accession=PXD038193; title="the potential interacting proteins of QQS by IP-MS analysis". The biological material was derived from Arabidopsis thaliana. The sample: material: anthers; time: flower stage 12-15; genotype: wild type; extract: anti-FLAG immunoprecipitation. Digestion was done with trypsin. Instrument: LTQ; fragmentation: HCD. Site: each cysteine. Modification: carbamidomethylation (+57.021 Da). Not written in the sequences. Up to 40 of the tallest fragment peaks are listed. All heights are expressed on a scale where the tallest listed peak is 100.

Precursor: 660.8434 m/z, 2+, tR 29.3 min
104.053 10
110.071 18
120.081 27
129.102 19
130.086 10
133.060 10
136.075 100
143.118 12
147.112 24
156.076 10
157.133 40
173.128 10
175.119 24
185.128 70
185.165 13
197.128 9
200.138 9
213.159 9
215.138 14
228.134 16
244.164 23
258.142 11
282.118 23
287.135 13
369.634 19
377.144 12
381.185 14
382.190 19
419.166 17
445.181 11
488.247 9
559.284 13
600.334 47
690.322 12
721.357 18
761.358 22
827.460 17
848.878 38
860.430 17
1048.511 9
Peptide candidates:
  GSYSVNIPEVQK (90%)
Modifications: none
Precursor mass error: +0.1 ppm
Share of listed intensity explained: 32%
Backbone bonds with an ion: 3 of 11
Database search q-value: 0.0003
Stretches of unproven order: G1-V5, N6-I7, P8-Q11
Peaks accounted for:
mz,ion
147.112,y1
600.334,y5
827.460,y7
721.357,b7
129.102,y1-H2O
130.086,y1-NH3
258.142,y2-NH3
377.144,b4-H2O
136.075,imm(Y)